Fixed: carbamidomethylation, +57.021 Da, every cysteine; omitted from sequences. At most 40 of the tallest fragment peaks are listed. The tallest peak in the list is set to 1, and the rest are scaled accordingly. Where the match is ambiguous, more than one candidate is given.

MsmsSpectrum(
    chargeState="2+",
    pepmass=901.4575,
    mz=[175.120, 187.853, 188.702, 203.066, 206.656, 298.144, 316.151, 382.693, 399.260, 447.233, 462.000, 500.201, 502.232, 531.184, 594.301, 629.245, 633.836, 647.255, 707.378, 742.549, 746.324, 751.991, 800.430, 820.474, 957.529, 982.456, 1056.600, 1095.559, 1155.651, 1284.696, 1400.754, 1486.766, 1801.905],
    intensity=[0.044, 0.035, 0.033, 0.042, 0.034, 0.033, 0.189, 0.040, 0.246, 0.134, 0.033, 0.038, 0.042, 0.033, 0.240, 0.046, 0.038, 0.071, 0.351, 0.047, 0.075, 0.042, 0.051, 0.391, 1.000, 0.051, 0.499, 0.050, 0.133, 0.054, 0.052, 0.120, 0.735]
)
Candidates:
1. SDLSDEVVHLLFSANR	99%
Elemental formula: C78H124N22O27
Calculated monoisotopic mass: 1800.9006 Da
Precursor mass error: -0.1 ppm
Intensity explained: 83%
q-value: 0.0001
Source protein: Thymidylate kinase (LOC113492125, A0A7E5VAC6)
Position in protein: 59-74
Protein's organism: Trichoplusia ni
Precursor neutral mass: 1800.900 Da
Stretches of unproven order: S1-D2, S4-D5, S13-N15
Fragment matches: 175.120 = y1+, 203.066 = b2+, 298.144 = b3-H2O+, 316.151 = b3+, 447.233 = y4+, 500.201 = b5-H2O+, 594.301 = y5+, 629.245 = b6-H2O+, 647.255 = b6+, 707.378 = y6+, 746.324 = b7+, 800.430 = y14++, 820.474 = y7+, 957.529 = y8+, 982.456 = b9+, 1056.600 = y9+, 1284.696 = y11+, 1486.766 = y13+, 1801.905 = parent+

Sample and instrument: The study covers Spodoptera frugiperda and Trichoplusia ni. Cell pellets lysed by sonication in RapiGest, reduced/alkylated, TCA precipitated, LysC/trypsin digested, HLB desalted, offline high-pH RP fractionation into 10 pooled fractions; nanoLC-MS/MS DDA HCD on Orbitrap Fusion Lumos. Experimental condition: strain: High Five; material: cells; extract: tryptic peptides, high pH reversed-phase prefractionated; method: MaxQuant Andromeda peak list, HCD FTMS. Cleaved with trypsin. The software merged each recognised isotope cluster into one peak at charge 1.